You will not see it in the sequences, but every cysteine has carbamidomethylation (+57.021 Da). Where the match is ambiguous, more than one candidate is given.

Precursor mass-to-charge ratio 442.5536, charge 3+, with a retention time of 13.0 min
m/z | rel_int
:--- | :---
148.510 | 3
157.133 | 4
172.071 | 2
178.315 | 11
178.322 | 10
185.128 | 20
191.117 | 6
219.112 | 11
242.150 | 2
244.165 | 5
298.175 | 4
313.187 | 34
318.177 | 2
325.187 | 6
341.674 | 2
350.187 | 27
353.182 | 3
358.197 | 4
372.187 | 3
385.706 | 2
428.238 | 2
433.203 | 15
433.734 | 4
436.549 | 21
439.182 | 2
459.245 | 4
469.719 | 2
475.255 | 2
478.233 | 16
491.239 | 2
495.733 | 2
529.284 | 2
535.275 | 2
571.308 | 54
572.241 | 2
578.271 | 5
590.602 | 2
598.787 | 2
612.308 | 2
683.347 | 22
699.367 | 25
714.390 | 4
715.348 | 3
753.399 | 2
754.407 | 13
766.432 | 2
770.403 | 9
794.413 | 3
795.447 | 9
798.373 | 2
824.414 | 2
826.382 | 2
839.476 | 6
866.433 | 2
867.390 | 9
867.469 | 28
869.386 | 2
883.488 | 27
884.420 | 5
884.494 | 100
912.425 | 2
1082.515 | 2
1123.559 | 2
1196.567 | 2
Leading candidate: EGAISHADNLGNK (confidence 0.90)
Elemental formula: C54H88N18O21 | Monoisotopic mass: 1324.6371 Da | Error: +1.4 ppm | Explained intensity: 15% | Cleavages seen: 10 of 12 | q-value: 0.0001 | Order not fixed by the main ion series: E1-G2, A3-I4
Fragment annotation: 683.35: c7, 436.55: prec-H2O^3, 478.23: y9^2, 715.35: z7, 353.18: b4-H2O, 1196.57: c12, 318.18: y3, 495.73: b10-H2O^2, 1082.52: c11, 598.79: c12^2, 612.31: c6, 1123.56: z11, 475.26: c5, 529.28: z5, 912.43: c9, 469.72: y9-NH3^2, 798.37: c8
Another precursor seems to contribute: IAQPTEPK (2+, m/z 442.25): 185.13: b2, 244.17: y2, 313.19: b3, 571.31: y5, 699.37: y6, 770.40: y7

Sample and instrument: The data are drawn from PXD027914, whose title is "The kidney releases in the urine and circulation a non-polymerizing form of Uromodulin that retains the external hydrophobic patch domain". Experimental condition: organism: Homo sapiens; method: Orbitrap Fusion Lumos, trypsin digest, EThcD. The proteins were cleaved with trypsin. The technique used to fragment the peptides was EThcD.